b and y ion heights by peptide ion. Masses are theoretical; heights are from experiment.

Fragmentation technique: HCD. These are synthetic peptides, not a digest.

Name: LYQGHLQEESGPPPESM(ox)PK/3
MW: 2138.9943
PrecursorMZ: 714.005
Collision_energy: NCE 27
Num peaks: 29
147.113 4 y1
244.166 4 y2
277.155 9 b2
352.668 3 y6^2
401.194 20 y7^2
449.721 100 y8^2
478.231 12 y9^2
478.233 12 y4
485.243 3 b8^2
521.747 5 y10^2
549.764 6 b9^2
593.280 5 b10^2
599.294 4 b5
621.791 6 b11^2
670.318 10 b12^2
704.328 31 y6
712.378 4 b6
801.381 69 y7
840.436 8 b7
868.401 3 y16^2
898.434 33 y8
932.431 9 y17^2
955.455 11 y9
969.479 7 b8
1042.487 12 y10
1098.521 10 b9
1185.553 10 b10
1242.575 33 b11
1896.843 2 b17

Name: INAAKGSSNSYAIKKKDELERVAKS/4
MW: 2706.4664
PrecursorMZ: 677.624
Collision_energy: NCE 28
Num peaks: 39
106.050 16 y1
228.134 56 b2
234.145 11 y2
299.171 41 b3
370.208 17 b4
401.743 7 y7^2
466.264 25 y8^2
498.303 5 b5
515.310 9 y13^3
538.989 8 y14^3
547.267 4 b11^2
582.786 7 b12^2
587.825 14 y10^2
592.992 16 b17^3
593.344 18 y15^3
622.355 11 y16^3
636.006 8 b18^3
642.357 6 b7
651.872 100 y11^2
689.380 14 y18^3
689.394 14 y6
715.920 37 y12^2
718.390 12 y19^3
737.397 85 y20^3
767.423 11 b15^2
772.462 30 y13^2
780.096 57 y21^3
803.775 42 y22^3
807.981 39 y14^2
825.450 17 b23^3
827.454 75 y23^3
865.468 75 y24^3
868.149 27 b24^3
888.984 14 b17^2
889.512 24 y15^2
930.464 13 b10
931.521 9 y8
933.028 11 y16^2
1105.592 16 y20^2

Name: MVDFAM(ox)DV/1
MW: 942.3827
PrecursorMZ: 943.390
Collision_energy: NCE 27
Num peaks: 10
231.116 15 b2
346.143 87 b3
380.149 100 y3
451.186 48 y4
493.212 28 b4
564.249 46 b5
598.254 16 y5
711.284 20 b6
713.281 14 y6
826.311 36 b7

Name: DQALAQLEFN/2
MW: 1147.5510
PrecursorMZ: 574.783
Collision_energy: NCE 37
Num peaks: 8
133.061 100 y1
244.093 44 b2
280.129 30 y2
315.130 45 b3
428.214 14 b4
499.251 14 b5
627.310 10 b6
740.394 7 b7

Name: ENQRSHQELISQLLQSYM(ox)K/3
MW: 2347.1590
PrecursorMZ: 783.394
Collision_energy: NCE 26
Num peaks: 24
147.113 9 y1
294.148 8 y2
440.705 20 b7^2
457.212 9 y3
505.226 54 b8^2
544.244 25 y4
557.284 3 y9^2
561.768 100 b9^2
618.310 71 b10^2
661.826 19 b11^2
672.302 22 y5
725.855 39 b12^2
782.397 57 b13^2
785.386 37 y6
838.939 30 b14^2
898.470 24 y7
902.969 22 b15^2
946.485 5 b16^2
1026.529 14 y8
1028.016 4 b17^2
1101.534 8 b18^2
1113.561 47 y9
1122.529 3 b9
1226.645 15 y10

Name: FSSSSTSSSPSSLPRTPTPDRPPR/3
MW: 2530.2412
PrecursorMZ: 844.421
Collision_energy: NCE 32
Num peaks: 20
175.119 12 y1
235.108 45 b2
263.166 64 y4^2
322.140 6 b3
369.224 25 y3
468.257 10 y8^2
518.780 9 y9^2
525.326 62 y4
645.357 26 y11^2
701.899 8 y12^2
837.458 95 y15^2
880.974 51 y16^2
924.490 71 y17^2
968.006 100 y18^2
1018.530 68 y19^2
1062.046 67 y20^2
1082.019 8 b21^2
1105.562 45 y21^2
1149.078 52 y22^2
1192.594 22 y23^2

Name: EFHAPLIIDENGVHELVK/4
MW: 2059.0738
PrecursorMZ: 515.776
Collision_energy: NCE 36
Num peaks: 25
147.113 45 y1
246.181 18 y2
291.637 4 b5^2
313.187 6 y5^2
348.179 1 b6^2
359.265 14 y3
362.721 1 y6^2
391.232 9 y7^2
414.177 82 b3
448.253 18 y8^2
485.214 100 b4
488.308 21 y4
512.775 11 y9^2
570.288 45 y10^2
582.267 23 b5
625.367 48 y5
626.830 17 y11^2
683.372 1 y12^2
695.351 87 b6
724.435 9 y6
781.457 28 y7
808.435 23 b7
1024.542 11 y9
1139.569 21 y10
1252.653 1 y11

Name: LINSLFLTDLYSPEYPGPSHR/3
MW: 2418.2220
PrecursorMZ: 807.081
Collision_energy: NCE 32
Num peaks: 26
175.119 16 y1
227.175 30 b2
248.635 2 y4^2
325.672 11 y6^2
341.218 13 b3
407.204 5 y7^2
428.250 12 b4
496.263 9 y4
520.251 12 y9^2
541.334 4 b5
553.284 14 y5
563.767 4 y10^2
645.299 2 y11^2
650.337 100 y6
688.403 5 b6
813.400 23 y7
942.443 7 y8
1017.562 3 b9
1039.496 69 y9
1097.034 5 y19^2
1126.528 43 y10
1289.591 24 y11
1402.675 8 y12
1517.702 9 y13
1618.750 9 y14
1731.834 3 y15

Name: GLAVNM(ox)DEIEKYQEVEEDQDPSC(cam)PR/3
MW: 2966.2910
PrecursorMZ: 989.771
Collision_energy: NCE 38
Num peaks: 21
171.113 3 b2
175.119 3 y1
242.150 2 b3
272.172 10 y2
308.647 1 y5^2
341.218 1 b4
432.202 4 y3
519.234 3 y4
616.287 100 y5
731.314 5 y6
846.366 1 b8
859.373 9 y7
974.400 6 y8
1088.493 1 b10
1103.442 7 y9
1183.508 1 y19^2
1232.485 8 y10
1331.553 4 y11
1460.596 3 y12
1588.654 1 y13
1751.718 2 y14